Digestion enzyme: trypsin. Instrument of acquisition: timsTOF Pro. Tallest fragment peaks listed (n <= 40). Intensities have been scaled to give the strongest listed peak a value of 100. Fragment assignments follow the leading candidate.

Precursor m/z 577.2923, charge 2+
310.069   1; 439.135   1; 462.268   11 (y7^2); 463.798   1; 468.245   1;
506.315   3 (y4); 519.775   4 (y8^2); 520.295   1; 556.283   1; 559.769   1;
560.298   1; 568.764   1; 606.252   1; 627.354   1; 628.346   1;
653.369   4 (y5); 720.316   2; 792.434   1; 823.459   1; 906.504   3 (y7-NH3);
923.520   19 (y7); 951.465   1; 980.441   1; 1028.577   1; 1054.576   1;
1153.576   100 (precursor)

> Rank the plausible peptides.
1. DDNRFAFLR (0.95)

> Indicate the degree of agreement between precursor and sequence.
Taking 577.2911 as the calculated m/z, the error equals +2.1 ppm.

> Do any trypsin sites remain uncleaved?
Count: 1. Location: after R4.

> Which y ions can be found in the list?
y4, y5, y7 and y8.

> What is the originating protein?
Uncharacterized protein (CCNA_02676, A0A0H3CAD5), residues 105 to 113.